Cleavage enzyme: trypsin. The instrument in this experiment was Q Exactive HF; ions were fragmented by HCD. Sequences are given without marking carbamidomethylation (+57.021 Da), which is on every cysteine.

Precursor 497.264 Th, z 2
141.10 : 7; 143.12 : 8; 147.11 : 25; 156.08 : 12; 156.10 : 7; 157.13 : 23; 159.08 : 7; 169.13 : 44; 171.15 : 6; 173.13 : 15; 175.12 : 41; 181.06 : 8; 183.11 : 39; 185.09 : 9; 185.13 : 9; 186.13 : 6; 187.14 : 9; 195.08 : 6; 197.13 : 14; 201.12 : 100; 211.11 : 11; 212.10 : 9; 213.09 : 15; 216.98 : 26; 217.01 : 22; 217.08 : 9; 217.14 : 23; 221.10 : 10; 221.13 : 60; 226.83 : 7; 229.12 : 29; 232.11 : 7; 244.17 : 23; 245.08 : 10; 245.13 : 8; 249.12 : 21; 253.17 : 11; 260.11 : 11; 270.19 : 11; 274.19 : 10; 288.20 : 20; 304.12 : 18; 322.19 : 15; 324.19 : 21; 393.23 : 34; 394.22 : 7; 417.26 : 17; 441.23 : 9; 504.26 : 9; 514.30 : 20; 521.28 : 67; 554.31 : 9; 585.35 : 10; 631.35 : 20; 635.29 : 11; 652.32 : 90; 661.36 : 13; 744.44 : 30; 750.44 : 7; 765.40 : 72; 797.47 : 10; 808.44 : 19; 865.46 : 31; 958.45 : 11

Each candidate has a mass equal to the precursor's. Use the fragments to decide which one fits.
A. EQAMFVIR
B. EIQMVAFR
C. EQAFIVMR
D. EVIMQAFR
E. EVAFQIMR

Candidate D: EVIMQAFR. Per candidate, the matched b and y ions number 2 for A, 3 for B, 1 for C, 7 for D and 3 for E.

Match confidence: near certain
Peak annotations:
201.12,a2
652.32,y5
765.40,y6
521.28,y4
175.12,y1
393.23,y3
229.12,b2
324.19,b3-H2O
322.19,y2
211.11,b2-H2O
635.29,y5-NH3
504.26,y4-NH3